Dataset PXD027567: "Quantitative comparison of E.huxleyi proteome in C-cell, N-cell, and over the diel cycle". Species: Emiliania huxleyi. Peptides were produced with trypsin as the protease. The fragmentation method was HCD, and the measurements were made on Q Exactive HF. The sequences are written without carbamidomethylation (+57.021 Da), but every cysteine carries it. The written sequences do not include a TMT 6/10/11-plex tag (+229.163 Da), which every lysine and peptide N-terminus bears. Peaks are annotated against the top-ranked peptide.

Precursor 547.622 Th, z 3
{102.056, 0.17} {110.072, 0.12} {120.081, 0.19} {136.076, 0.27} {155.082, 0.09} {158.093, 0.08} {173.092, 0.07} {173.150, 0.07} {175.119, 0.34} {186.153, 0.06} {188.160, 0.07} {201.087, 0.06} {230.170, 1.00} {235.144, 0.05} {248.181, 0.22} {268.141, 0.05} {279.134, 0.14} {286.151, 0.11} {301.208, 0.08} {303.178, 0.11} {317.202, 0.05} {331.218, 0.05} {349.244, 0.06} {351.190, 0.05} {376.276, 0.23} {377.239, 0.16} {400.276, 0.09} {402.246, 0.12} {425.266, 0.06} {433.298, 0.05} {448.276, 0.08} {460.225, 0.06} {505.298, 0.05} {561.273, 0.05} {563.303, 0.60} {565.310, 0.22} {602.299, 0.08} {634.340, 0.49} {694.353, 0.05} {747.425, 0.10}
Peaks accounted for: 175.119 y1+ +R | 303.178 y2+ +Q | 402.246 y3+ +V | 565.310 y4+ +Y | 694.353 y5+ +E | 377.239 b1+ +F | 448.276 b2+ +A | 563.303 b3+ +D | 634.340 b4+ +A | 747.425 b5+ +L | 158.093 y1-NH3+ | 286.151 y2-NH3+ | 349.244 a1+ | 173.092 int EA-CO | 201.087 int EA | 102.056 immonium E | 120.081 immonium F | 136.076 immonium Y | 230.170 cleaved tag
Assignment: FADALEAEYVQR (99%)
Cleavages seen: 10 of 11; Taxon: Emiliania huxleyi; Precursor neutral mass: 1639.844 Da